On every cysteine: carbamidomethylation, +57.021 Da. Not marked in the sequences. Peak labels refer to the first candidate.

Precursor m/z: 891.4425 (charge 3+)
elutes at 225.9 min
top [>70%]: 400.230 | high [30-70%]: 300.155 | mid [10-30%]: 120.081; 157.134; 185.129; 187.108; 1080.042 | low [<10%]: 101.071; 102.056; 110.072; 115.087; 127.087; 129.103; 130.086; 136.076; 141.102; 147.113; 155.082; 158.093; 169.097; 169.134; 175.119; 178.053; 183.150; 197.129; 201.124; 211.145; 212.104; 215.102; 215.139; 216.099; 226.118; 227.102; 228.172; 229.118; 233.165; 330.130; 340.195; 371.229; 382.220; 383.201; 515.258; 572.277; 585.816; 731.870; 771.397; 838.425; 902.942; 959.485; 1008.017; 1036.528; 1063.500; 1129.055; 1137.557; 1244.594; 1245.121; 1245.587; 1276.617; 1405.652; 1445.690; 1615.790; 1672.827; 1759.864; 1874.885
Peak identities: y1 (175.119); y4 (400.230); y5 (515.258); y6 (572.277); y11++ (585.816); y13++ (731.870); y15++ (838.425); y16++ (902.942); y17++ (959.485); y18++ (1008.017); y19++ (1036.528); y20++ (1080.042); y21++ (1137.557); y23++ (1244.594); b2 (185.129); b3 (300.155); y1-NH3 (158.093); y4-H2O (382.220); y4-NH3 (383.201); y13-NH3 (1445.690); a2 (157.134); internal GP-CO (127.087); internal PA-CO (141.102); internal GP (155.082); internal PA (169.097); internal PL-CO (183.150); internal DV-CO (187.108); internal SI (201.124); internal PL (211.145); internal DV (215.102); internal PAG (226.118); internal LD (229.118); internal DVD (330.130); imm(E) (102.056); imm(Y) (136.076)
Ranking:
1. ALDVDSGPLENVYESIRELGDPAGR (prob. 99%)
Elemental formula: C114H182N32O42 | Precursor mass error: -1.2 ppm | Backbone bonds with an ion: 15 of 24 | Protein: Lck-interacting transmembrane adapter 1 (LIME1, Q9H400) | Protein's organism: Homo sapiens | Neutral mass: 2671.306 Da

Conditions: The sample was obtained from Homo sapiens. The sample: material: peripheral blood mononuclear cells; treatment: inflammatory stimulation plus dexamethasone; extract: nuclear proteins; method: Q Exactive LC-MS/MS. Protease: trypsin. The technique used to fragment the peptides was HCD.